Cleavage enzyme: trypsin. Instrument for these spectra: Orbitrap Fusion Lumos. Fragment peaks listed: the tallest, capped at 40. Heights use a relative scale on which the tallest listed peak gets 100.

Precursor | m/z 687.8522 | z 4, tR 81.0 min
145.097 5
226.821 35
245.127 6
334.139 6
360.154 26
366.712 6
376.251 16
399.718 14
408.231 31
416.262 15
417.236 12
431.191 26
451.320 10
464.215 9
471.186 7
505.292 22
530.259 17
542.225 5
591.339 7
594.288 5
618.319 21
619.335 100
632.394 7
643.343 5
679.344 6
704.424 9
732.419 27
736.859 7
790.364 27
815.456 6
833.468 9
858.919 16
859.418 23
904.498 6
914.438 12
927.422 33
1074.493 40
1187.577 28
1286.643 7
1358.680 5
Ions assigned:
416.262  y3 +QLR
618.319  y5 +SD
790.364  y7 +GD
927.422  y8 +H
464.215  y8²⁺
1074.493  y9 +F
1187.577  y10 +I
594.288  y10²⁺
1286.643  y11 +V
679.344  y12²⁺ +A
736.859  y13²⁺ +D
858.919  y15²⁺ +PF
376.251  b1 +(tmtpro)-A
505.292  b2 +E
619.335  b3 +N
732.419  b4 +I
833.468  b5 +T
904.498  b6 +A
914.438  y16-NH3²⁺
815.456  b5-H2O
591.339  a3
704.424  a4
245.127  internal-PF
334.139  internal-FDA
360.154  internal-PFD
431.191  internal-PFDA
530.259  internal-PFDAV
643.343  internal-PFDAVI
859.418  y15²⁺+i
Best hit: (tmtpro)-AENITAQPFDAVIFHGDSDQLR - 99%
Mods: a TMTpro tag on the N-terminus | Elemental formula: C115[13C]7H187N31[15N]2O39 | Theoretical neutral mass: 2747.3839 Da | Share of listed intensity explained: 80% | Backbone bonds with an ion: 16 of 21 | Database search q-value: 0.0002 | Neutral mass: 2747.380 Da | Residues whose order the peaks leave open: P8-F9, G16-D17, S18-D19, Q20-R22